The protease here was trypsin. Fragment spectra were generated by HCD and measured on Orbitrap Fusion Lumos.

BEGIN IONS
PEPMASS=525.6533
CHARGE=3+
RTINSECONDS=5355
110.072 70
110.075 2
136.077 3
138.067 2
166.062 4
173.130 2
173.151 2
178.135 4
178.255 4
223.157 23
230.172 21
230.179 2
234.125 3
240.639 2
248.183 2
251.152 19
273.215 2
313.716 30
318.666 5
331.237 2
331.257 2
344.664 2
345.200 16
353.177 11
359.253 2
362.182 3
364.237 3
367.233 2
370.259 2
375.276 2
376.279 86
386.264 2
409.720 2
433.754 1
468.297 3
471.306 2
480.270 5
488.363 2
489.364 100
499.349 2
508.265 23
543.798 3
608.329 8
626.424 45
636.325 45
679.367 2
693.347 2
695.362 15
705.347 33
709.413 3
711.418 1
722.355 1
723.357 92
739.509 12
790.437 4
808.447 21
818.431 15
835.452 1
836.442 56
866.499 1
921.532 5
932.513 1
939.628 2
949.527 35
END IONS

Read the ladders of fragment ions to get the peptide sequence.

From precursor m/z 525.6533 and charge 3+, the neutral mass comes to 1573.938 Da.

y-ion ladder, read starting at the C-terminus, from H2O plus a proton (19.018):
y1 376.279: +357.261 = K(+229.16)
y2 489.364: +113.085 = L/I
y3 626.424: +137.060 = H
y4 739.509: +113.085 = L/I
y6 939.628: +200.119 = a gap that could be L/I + S, or T + V
Step from the final y ion to the whole peptide (MH+): 635.32 = an open gap

The b series is read from the N-terminus and starts from a proton (1.007):
b1 345.200: +344.193 = D with the terminal +229.16
b2 508.265: +163.065 = Y
b3 636.325: +128.060 = Q
b4 723.357: +87.032 = S
b5 836.442: +113.085 = L/I
b6 949.527: +113.085 = L/I
End of the b ladder to MH+ - H2O: 607.41 = an open gap

With a calculated mass of 1573.923 Da, (tmt)-DYQSLLHIK(tmt) is the matched peptide. Caveat: nothing in these steps tells L from I.

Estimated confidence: almost certain, 99%
Explained peaks:
110.072  H immonium
136.077  Y immonium
223.157  LH-CO internal
230.172  intact tag
251.152  LH internal
313.716  y3++
345.200  b1
359.253  y1-NH3
364.237  LLH internal
370.259  y4++
376.279  y1
480.270  a2
489.364  y2
508.265  b2
543.798  b7++
608.329  a3
626.424  y3
636.325  b3
695.362  a4
705.347  b4-H2O
723.357  b4
739.509  y4
808.447  a5
818.431  b5-H2O
836.442  b5
921.532  a6
939.628  y6
949.527  b6